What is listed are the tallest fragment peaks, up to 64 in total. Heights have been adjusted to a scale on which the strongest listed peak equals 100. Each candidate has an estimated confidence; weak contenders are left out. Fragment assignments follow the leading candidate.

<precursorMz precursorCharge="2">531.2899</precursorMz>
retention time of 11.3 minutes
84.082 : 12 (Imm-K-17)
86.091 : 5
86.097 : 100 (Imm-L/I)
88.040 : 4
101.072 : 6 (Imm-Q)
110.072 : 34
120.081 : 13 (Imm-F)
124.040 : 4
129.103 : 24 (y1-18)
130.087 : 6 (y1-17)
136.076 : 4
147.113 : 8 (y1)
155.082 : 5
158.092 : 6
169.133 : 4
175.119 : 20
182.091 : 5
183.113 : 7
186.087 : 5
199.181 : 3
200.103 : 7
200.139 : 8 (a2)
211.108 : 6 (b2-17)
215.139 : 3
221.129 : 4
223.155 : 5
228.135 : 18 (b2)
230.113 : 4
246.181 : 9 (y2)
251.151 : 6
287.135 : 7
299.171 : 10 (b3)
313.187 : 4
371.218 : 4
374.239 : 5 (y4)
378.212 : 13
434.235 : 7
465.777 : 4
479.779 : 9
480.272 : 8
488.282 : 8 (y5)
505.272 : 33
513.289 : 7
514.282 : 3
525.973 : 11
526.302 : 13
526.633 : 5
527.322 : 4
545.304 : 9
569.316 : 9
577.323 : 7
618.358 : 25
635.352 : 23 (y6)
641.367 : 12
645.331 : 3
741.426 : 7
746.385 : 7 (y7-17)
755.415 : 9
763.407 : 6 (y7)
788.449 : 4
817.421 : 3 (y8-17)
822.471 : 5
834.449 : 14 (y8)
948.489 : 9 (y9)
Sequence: INAQFNGAVK (0.99)
Mass error: -1.2 ppm | Measured neutral mass: 1060.565 Da

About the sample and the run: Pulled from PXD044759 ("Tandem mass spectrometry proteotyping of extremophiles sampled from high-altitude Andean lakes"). Sample details: organism: unclassified Chromatiaceae bacterium; strain: isolate SS13; material: cells. Proteins were subjected to digestion with trypsin. Spectrometer: Q Exactive HF.